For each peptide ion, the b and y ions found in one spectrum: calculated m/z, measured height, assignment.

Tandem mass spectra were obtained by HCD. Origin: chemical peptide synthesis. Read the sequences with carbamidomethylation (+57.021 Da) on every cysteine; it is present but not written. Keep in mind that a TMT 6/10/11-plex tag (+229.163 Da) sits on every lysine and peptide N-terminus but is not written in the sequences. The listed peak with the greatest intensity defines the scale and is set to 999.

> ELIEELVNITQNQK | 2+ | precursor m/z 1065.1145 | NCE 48
m/z: 359.213; Int: 999 b1
m/z: 376.276; Int: 140 y1
m/z: 472.297; Int: 619 b2
m/z: 504.334; Int: 70 y2
m/z: 585.381; Int: 270 b3
m/z: 618.377; Int: 50 y3
m/z: 714.424; Int: 310 b4
m/z: 746.436; Int: 20 y4
m/z: 843.466; Int: 310 b5
m/z: 847.484; Int: 30 y5
m/z: 956.550; Int: 90 b6
m/z: 1055.619; Int: 20 b7
m/z: 1169.661; Int: 10 b8

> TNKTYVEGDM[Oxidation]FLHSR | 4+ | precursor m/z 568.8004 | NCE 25
m/z: 262.151; Int: 200 y2
m/z: 399.210; Int: 599 y3
m/z: 403.703; Int: 400 y6^2
m/z: 512.294; Int: 400 y4
m/z: 533.818; Int: 400 b5^2
m/z: 583.353; Int: 400 b6^2
m/z: 647.874; Int: 400 b7^2
m/z: 659.362; Int: 200 y5
m/z: 671.017; Int: 200 b13^3
m/z: 733.898; Int: 999 b9^2
m/z: 807.416; Int: 599 b10^2
m/z: 880.950; Int: 400 b11^2

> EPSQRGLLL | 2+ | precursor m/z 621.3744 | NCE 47
m/z: 132.102; Int: 60 y1
m/z: 245.186; Int: 130 y2
m/z: 359.213; Int: 999 b1
m/z: 414.232; Int: 150 b5^2
m/z: 442.743; Int: 90 b6^2
m/z: 456.266; Int: 140 b2
m/z: 499.285; Int: 40 b7^2
m/z: 543.298; Int: 280 b3
m/z: 571.393; Int: 60 y5
m/z: 671.356; Int: 150 b4
m/z: 699.451; Int: 30 y6
m/z: 786.483; Int: 30 y7
m/z: 883.536; Int: 390 y8

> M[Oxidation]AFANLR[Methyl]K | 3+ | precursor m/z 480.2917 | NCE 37
m/z: 273.700; Int: 20 y2^2
m/z: 376.276; Int: 879 y1
m/z: 377.206; Int: 40 b1
m/z: 387.263; Int: 30 y4^2
m/z: 422.782; Int: 80 y5^2
m/z: 448.243; Int: 110 b2
m/z: 496.316; Int: 200 y6^2
m/z: 531.835; Int: 999 y7^2
m/z: 595.311; Int: 60 b3
m/z: 666.348; Int: 50 b4
m/z: 773.519; Int: 20 y4
m/z: 780.391; Int: 60 b5
m/z: 844.557; Int: 10 y5

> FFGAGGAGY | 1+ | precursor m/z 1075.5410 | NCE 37
m/z: 182.081; Int: 30 y1
m/z: 239.103; Int: 60 y2
m/z: 310.140; Int: 10 y3
m/z: 377.239; Int: 999 b1
m/z: 524.307; Int: 519 b2
m/z: 581.328; Int: 769 b3
m/z: 652.366; Int: 380 b4
m/z: 699.310; Int: 10 y8
m/z: 709.387; Int: 350 b5
m/z: 766.409; Int: 420 b6
m/z: 837.446; Int: 130 b7
m/z: 894.467; Int: 70 b8

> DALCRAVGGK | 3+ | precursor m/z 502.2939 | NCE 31
m/z: 245.663; Int: 20 y3^2
m/z: 295.197; Int: 40 y4^2
m/z: 345.197; Int: 240 b1
m/z: 376.276; Int: 110 y1
m/z: 408.766; Int: 50 y6^2
m/z: 416.234; Int: 100 b2
m/z: 423.229; Int: 490 b5^2
m/z: 433.297; Int: 190 y2
m/z: 458.747; Int: 110 b6^2
m/z: 488.782; Int: 80 y7^2
m/z: 490.319; Int: 999 y3
m/z: 508.281; Int: 70 b7^2
m/z: 529.318; Int: 400 b3
m/z: 536.792; Int: 30 b8^2
m/z: 545.324; Int: 80 y8^2
m/z: 565.303; Int: 30 b9^2
m/z: 580.842; Int: 729 y9^2
m/z: 589.387; Int: 300 y4
m/z: 660.424; Int: 410 y5
m/z: 689.349; Int: 140 b4
m/z: 845.450; Int: 20 b5